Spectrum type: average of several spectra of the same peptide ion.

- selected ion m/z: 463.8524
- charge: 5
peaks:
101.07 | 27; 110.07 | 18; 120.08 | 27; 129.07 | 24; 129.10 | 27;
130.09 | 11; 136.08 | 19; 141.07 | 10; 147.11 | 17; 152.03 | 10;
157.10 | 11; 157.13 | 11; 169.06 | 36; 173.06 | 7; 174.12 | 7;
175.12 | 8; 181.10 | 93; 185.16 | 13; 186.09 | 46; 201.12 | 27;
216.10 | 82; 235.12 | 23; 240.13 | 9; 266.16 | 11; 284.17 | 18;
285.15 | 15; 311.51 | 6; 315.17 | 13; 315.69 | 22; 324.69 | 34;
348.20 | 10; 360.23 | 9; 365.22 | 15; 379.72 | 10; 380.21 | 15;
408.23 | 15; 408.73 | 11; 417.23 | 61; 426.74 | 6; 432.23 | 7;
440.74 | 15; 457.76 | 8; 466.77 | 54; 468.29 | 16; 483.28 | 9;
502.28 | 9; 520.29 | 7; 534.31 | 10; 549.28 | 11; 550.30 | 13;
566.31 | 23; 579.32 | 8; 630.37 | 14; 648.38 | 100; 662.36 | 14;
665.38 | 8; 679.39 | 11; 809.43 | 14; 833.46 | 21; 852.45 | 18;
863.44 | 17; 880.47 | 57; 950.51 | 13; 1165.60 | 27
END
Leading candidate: TNVPHIFAIGDIVGQPMLAHKG - 0.90
PTMs: none
Chemical formula: C105H167N29O28S
Calculated monoisotopic mass: 2314.2256 Da
Cleavages seen: 7 of 21
Protein: Dihydrolipoyl dehydrogenase (lpdA, P0A9P0)
Location: 303-324
Residues whose order the peaks leave open: T1-N2, P4-H5, I9-D11, I12-G22
Annotation: 216.10 b2; 315.17 b3; 549.28 b5; 662.36 b6; 809.43 b7; 880.47 b8; 440.74 b8^2; 1165.60 b11; 863.44 b8-NH3; 432.23 b8-NH3^2; 285.15 int. VGQ; 348.20 int. PHI; 566.31 int. PHIFA; 679.39 int. PHIFAI; 101.07 imm. Q; 110.07 imm. H; 120.08 imm. F

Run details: Organism(s): Escherichia coli. Method used for fragmentation: HCD.